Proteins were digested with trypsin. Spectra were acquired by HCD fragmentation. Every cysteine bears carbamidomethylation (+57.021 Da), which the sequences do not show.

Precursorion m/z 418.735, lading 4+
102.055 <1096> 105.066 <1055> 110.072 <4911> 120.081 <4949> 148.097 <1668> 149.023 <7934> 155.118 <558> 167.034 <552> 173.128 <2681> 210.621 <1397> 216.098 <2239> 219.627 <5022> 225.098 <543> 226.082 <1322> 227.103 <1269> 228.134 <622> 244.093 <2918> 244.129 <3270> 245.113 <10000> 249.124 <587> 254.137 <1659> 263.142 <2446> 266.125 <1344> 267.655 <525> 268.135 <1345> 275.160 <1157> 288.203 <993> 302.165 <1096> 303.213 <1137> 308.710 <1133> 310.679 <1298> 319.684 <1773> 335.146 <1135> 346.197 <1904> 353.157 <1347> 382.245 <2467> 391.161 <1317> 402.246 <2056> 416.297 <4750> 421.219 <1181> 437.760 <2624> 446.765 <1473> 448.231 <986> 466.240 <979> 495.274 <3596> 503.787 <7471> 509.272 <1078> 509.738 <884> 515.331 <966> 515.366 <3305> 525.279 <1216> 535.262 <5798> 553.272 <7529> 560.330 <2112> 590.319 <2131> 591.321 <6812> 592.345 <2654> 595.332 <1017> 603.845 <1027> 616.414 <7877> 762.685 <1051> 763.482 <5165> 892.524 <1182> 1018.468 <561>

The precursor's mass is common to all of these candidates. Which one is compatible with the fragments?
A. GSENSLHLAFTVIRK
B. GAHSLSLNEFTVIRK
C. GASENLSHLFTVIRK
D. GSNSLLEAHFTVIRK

(B)
Looking at matched b and y ions, we get 8 for A, 17 for B, 9 for C and 8 for D.

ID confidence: almost certain
What each peak is:
ion	m/z
imm E	102.055
imm H	110.072
imm F	120.081
internal-NE-CO	216.098
internal-HS	225.098
internal-NE-H2O	226.082
internal-LN	228.134
internal-NE	244.093
internal-FT	249.124
b3	266.125
b6-H2O^2+	268.135
y2	303.213
y5^2+	308.710
b4-H2O	335.146
b4	353.157
y6^2+	382.245
internal-NEF	391.161
y3	416.297
y7-H2O^2+	437.760
y7^2+	446.765
b5-H2O	448.231
b5	466.240
y8-NH3^2+	495.274
y8^2+	503.787
b14^3+	509.272
y4	515.366
a6	525.279
b6-H2O	535.262
b6	553.272
y9^2+	560.330
y10-NH3^2+	595.332
y10^2+	603.845
y5	616.414
y6	763.482
y7	892.524